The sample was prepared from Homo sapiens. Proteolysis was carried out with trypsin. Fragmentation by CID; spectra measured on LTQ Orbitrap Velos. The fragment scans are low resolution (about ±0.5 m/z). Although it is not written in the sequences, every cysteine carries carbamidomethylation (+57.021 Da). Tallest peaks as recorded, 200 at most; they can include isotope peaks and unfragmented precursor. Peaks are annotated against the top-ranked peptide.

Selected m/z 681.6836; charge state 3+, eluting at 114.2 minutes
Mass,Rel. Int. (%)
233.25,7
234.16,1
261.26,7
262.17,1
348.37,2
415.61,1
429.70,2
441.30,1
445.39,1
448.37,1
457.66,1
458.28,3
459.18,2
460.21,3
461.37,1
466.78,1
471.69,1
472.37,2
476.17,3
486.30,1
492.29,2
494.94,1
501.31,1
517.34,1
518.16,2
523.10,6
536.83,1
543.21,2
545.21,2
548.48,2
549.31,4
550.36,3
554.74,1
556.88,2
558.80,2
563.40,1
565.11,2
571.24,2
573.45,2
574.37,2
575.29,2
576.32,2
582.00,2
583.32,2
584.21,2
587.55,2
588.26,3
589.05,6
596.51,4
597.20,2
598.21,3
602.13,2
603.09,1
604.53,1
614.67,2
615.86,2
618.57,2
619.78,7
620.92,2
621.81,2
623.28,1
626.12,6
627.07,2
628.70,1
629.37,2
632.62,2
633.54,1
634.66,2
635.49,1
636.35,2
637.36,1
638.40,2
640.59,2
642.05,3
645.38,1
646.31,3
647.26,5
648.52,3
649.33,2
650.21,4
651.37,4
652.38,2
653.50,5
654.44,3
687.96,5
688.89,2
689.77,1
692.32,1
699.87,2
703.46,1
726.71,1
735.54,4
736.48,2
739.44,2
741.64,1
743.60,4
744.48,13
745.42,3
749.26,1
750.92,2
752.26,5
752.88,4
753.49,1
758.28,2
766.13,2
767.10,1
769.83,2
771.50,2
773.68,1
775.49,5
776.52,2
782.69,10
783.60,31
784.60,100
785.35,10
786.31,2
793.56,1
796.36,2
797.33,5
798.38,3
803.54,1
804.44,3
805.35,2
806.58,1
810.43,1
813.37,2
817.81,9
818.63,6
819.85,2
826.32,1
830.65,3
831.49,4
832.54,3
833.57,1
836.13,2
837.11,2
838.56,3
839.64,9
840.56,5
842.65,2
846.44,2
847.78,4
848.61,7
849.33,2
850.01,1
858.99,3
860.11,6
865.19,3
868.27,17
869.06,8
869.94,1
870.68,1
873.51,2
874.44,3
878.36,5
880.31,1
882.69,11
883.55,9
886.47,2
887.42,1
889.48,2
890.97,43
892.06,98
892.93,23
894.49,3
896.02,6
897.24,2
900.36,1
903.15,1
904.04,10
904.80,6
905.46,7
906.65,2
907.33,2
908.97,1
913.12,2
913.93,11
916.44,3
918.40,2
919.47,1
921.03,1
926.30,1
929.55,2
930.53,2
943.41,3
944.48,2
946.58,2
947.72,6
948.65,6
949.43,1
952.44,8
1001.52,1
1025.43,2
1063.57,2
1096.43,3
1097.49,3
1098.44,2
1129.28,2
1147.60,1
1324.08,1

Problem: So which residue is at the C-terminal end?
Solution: It is lysine (K).

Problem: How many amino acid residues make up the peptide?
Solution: A total of 18 residues.

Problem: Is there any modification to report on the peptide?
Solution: Yes (oxidation on M16 and a SILAC label on K18).

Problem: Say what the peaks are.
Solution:
549.31	y5
784.60	y14^2
892.06	y16^2
261.26	b2
573.45	b5
839.64	y15-18^2
233.25	a2

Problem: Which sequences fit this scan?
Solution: FLSQPFQVAEVFTGHM[+15.9949]GK[+4.0251]
P(correct): 99%

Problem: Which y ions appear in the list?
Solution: y5, y14 and y16.

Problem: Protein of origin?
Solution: ATP synthase F(1) complex subunit beta, mitochondrial (ATP5F1B, P06576), residues 463 to 480.

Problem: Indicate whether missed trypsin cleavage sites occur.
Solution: Missed cleavages: none.

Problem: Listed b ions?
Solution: b2 and b5.